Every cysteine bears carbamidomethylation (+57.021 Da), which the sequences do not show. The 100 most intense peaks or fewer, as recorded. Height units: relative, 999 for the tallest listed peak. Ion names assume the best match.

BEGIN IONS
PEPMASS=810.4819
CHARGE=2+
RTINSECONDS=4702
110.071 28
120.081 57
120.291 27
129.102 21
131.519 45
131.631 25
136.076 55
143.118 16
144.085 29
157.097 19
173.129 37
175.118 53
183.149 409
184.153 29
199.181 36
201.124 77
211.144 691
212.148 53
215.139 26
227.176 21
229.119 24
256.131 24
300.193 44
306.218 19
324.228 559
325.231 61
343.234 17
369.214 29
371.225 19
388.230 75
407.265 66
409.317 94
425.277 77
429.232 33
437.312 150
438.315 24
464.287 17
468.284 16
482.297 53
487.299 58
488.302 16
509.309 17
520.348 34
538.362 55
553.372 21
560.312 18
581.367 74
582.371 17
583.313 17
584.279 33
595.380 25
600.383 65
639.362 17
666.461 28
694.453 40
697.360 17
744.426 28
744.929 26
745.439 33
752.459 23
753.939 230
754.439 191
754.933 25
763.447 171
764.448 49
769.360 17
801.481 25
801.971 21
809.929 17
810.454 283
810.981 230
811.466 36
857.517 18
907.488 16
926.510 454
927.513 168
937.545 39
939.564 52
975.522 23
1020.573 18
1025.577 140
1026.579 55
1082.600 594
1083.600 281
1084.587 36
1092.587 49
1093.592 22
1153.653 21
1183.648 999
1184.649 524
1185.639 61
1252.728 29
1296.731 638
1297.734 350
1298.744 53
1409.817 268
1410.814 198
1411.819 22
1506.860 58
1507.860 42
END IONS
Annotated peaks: 175.118 [y1], 388.230 [y4], 487.299 [y5], 600.383 [y6], 763.447 [y7], 926.510 [y8], 1025.577 [y9], 1082.600 [y10], 1183.648 [y11], 1296.731 [y12], 1409.817 [y13], 1506.860 [y14], 753.939 [y14²⁺], 211.144 [b2], 324.228 [b3], 437.312 [b4], 538.362 [b5], 595.380 [b6], 694.453 [b7], 857.517 [b8], 1020.573 [b9], 306.218 [b3-H2O], 520.348 [b5-H2O], 183.149 [a2], 409.317 [a4], 801.481 [precursor-H2O²⁺], 801.971 [precursor-NH3²⁺], 129.102 [int. GV-CO], 157.097 [int. GV], 199.181 [int. II-CO], 215.139 [int. IT], 227.176 [int. II], 425.277 [int. PIIT], 482.297 [int. PIITG], 581.367 [int. PIITGV], 136.076 [immonium Y], 184.153 [a2 M+1], 212.148 [b2 M+1], 325.231 [b3 M+1], 438.315 [b4 M+1], 488.302 [y5 M+1], 582.371 [int. PIITGV M+1], 754.439 [y14²⁺ M+1], 764.448 [y7 M+1], 927.513 [y8 M+1], 1026.579 [y9 M+1], 1083.600 [y10 M+1], 1184.649 [y11 M+1], 1297.734 [y12 M+1], 1298.744 [y12 M+2], 1410.814 [y13 M+1], 1411.819 [y13 M+2], 1507.860 [y14 M+1]
Rank 1: IPIITGVYYIVGGVR (prob. 99%)
Modifications: none; Molecular formula: C78H126N18O19; Calculated monoisotopic mass: 1618.9447 Da; Error: +2.8 ppm; Matched intensity: 82%; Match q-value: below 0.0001; Measured neutral mass: 1618.949 Da; Order not shown by the fragments: G12-V14

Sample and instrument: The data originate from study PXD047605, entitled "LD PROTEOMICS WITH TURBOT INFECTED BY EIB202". This one is from Scophthalmus maximus. Conditions of this sample: material: liver lipid droplets; time: 48 hours post-injection; treatment: PBS injection (control). The protease used was trypsin. Instrument and fragmentation method: Q Exactive HF, HCD.